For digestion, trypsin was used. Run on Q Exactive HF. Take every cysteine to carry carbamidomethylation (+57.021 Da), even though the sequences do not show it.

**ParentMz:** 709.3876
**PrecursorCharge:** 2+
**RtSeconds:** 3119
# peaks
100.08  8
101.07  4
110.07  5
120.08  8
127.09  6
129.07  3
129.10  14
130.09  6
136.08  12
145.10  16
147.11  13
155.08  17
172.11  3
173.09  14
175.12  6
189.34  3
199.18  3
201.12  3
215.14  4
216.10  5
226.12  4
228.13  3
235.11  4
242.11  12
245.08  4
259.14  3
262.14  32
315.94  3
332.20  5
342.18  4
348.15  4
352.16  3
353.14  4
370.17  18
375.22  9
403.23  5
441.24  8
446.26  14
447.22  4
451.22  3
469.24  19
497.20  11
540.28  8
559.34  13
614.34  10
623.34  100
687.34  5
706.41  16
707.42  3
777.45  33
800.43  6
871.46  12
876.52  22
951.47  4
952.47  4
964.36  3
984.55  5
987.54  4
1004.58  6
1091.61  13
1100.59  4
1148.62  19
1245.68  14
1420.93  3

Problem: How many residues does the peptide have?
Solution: 14 residues in total.

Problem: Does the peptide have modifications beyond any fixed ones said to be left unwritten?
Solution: Modifications to report: none.

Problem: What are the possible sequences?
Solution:
  ATPGSQVAFLAIDK (very high)

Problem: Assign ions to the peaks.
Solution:
m/z 623.34: y_12++
m/z 777.45: y_7
m/z 262.14: y_2
m/z 876.52: y_8
m/z 1148.62: y_11
m/z 469.24: PGSQV internal
m/z 370.17: PGSQ internal
m/z 155.08: b_2-H2O
m/z 706.41: y_6
m/z 145.10: a_2
m/z 129.10: y_1-H2O
m/z 173.09: b_2
m/z 1245.68: y_12
m/z 446.26: y_4
m/z 1091.61: y_10
m/z 559.34: y_5
m/z 147.11: y_1
m/z 242.11: PGS internal
m/z 614.34: y_12-H2O++
m/z 375.22: y_3
m/z 540.28: PGSQVA internal
m/z 120.08: immonium F
m/z 130.09: y_1-NH3
m/z 1004.58: y_9
m/z 332.20: AFL internal
m/z 216.10: SQ internal
m/z 403.23: AFLA internal
m/z 101.07: immonium Q
m/z 987.54: y_9-NH3
m/z 228.13: QV internal

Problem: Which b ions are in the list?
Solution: b2.

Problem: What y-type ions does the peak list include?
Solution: y1, y2, y3, y4, y5, y6, y7, y8, y9, y10, y11 and y12.